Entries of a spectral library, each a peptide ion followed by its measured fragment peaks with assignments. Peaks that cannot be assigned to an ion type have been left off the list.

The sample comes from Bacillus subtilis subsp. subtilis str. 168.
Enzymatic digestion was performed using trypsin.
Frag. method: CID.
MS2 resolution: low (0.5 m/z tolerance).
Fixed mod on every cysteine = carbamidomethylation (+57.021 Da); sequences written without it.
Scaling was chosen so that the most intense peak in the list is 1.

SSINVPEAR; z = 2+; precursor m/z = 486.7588
246.19: 0.03 y_2
270.14: 0.07 b_3-H2O
399.87: 0.23 y_7++
402.23: 0.07 b_4
403.33: 0.02 b_4 13C
454.35: 0.04 y_4-H2O
472.27: 1.00 y_4
473.28: 0.15 y_4 13C
478.02: 0.26 prec-H2O++
501.32: 0.26 b_5
502.40: 0.02 b_5 13C
571.37: 0.15 y_5
572.47: 0.02 y_5 13C
685.42: 0.31 y_6
686.46: 0.04 y_6 13C
Conf.: 0.99

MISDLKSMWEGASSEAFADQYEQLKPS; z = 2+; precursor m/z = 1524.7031
975.70: 0.14 y_8-NH3
992.67: 0.54 y_8
993.71: 0.15 y_8 13C
1092.52: 0.31 b_9
1093.65: 0.19 b_9 13C
1107.73: 0.17 y_9
1178.72: 0.33 y_10
1221.69: 0.43 b_10
1222.69: 0.22 b_10 13C
1245.40: 0.18 y_22++
1301.96: 0.98 y_23++
1325.72: 0.23 y_11
1349.75: 0.30 b_12
1350.85: 0.28 b_12 13C
1396.86: 0.34 y_12
1436.77: 0.23 b_13
1437.85: 0.26 b_13 13C
1612.98: 0.21 y_14
1652.85: 0.30 b_15
1653.89: 0.23 b_15 13C
1700.03: 0.55 y_15
1705.86: 0.21 b_16-H2O
1724.00: 0.40 b_16
1770.96: 0.17 y_16
1828.03: 1.00 y_17
1828.99: 0.64 y_17 13C
1871.01: 0.34 b_17
1872.02: 0.36 b_17 13C
1941.93: 0.54 b_18
1956.97: 0.38 y_18
1958.05: 0.17 y_18 13C
Conf.: 0.99

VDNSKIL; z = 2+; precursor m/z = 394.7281
132.04: 0.06 y_1
187.16: 0.05 a_2
215.04: 0.10 b_2
245.17: 0.03 y_2
288.15: 0.12 y_5++
312.13: 0.08 b_3-NH3
385.50: 1.00 prec-H2O++
544.26: 0.06 b_5
574.34: 0.27 y_5
575.36: 0.05 y_5 13C
639.39: 0.06 b_6-H2O
657.37: 0.19 b_6
658.43: 0.02 b_6 13C
689.38: 0.12 y_6
690.40: 0.02 y_6 13C
Conf.: 0.95

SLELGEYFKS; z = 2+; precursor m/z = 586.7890
201.07: 0.14 b_2
330.23: 0.25 b_3
443.32: 0.32 b_4
486.75: 0.14 y_8++
500.34: 0.19 b_5
544.25: 0.19 y_4
611.40: 0.16 b_6-H2O
629.23: 0.56 b_6
730.35: 1.00 y_6
792.42: 0.15 b_7
843.46: 0.44 y_7
921.46: 0.14 b_8-H2O
939.43: 0.52 b_8
972.56: 0.62 y_8
1067.54: 0.21 b_9
Conf.: 0.99